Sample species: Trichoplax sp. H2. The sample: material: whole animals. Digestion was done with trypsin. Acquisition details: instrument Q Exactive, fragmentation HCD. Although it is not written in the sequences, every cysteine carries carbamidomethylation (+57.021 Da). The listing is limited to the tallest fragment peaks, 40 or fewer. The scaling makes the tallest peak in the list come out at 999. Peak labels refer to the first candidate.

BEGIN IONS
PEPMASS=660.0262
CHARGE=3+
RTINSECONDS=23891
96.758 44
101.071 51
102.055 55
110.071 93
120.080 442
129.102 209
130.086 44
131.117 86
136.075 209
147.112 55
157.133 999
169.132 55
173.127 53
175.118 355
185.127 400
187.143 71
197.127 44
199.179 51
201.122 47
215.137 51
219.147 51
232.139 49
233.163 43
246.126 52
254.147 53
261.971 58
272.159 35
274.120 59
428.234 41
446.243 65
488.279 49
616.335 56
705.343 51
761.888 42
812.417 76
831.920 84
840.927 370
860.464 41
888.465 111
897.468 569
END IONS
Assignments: 102.055 (imm E), 136.075 (imm Y), 157.133 (a2), 173.127 (int(TV-28)), 175.118 (y1), 185.127 (b2), 187.143 (int(TL-28)), 197.127 (int(TL-18)), 201.122 (int(TV)), 215.137 (int(TL)), 254.147 (int(LGT-18)), 272.159 (int(LGT)), 428.234 (y3-18), 446.243 (y3), 705.343 (y11(2+)), 761.888 (y12(2+)), 812.417 (y13(2+)), 831.920 (y14-18(2+)), 840.927 (y14(2+)), 888.465 (y15-18(2+)), 897.468 (y15(2+))
Ranked matches:
  AILGTLTVEEVYKDRDR, 90%
Modified residues: none
Chemical formula: C86H144N24O29
Calculated monoisotopic mass: 1977.0531 Da
Precursor mass error: +1.9 ppm
Matched intensity: 70%
Protein match: Band 7 domain-containing protein (TRIADDRAFT_28679, B3S497)
Neutral mass: 1977.057 Da
Residues the ladder does not order: A1-I2, T7-D14, R15-D16